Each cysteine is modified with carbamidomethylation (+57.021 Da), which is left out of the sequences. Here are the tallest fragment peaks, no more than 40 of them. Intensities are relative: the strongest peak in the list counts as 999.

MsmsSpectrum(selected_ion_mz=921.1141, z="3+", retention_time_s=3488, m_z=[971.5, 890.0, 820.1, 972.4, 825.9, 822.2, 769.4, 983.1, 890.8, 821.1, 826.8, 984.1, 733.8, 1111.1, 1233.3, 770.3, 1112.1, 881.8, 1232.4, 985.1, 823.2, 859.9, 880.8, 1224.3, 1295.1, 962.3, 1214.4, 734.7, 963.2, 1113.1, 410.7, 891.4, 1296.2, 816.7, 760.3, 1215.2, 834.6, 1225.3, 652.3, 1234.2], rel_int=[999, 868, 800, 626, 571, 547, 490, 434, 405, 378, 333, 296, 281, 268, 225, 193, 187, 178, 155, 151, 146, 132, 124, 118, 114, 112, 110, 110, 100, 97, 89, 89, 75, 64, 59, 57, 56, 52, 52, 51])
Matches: {"SPLPPTRPSCPLYAIQYPCEVCR": 0.90}
PTMs: only the fixed ones; Molecular formula: C121H189N33O35S3; Calculated monoisotopic mass: 2760.3186 Da; Error: +0.7 ppm; Matched intensity: 73%; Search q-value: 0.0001; Order not shown by the fragments: S1-P2, P4-C10, P11-L12, P18-V21, C22-R23
Annotated peaks: 410.7 -> y6++, 652.3 -> b12++, 733.8 -> b13++, 760.3 -> b14-H2O++, 769.4 -> b14++, 816.7 -> b15-H2O++, 820.1 -> y6, 821.1 -> y6 M+1, 822.2 -> y20+++, 825.9 -> b15++, 834.6 -> y13++, 859.9 -> y21+++, 880.8 -> b16-H2O++, 890.0 -> b16++, 962.3 -> b17-H2O++, 971.5 -> b17++, 983.1 -> y7, 984.1 -> y7 M+1, 1111.1 -> y8, 1112.1 -> y8 M+1, 1214.4 -> b21++, 1224.3 -> y9, 1225.3 -> y9 M+1, 1232.4 -> y20++, 1295.1 -> y10, 1296.2 -> y10 M+1

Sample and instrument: Protease: trypsin. Precursors were fragmented using CID. MS2 resolution: low (0.5 m/z tolerance).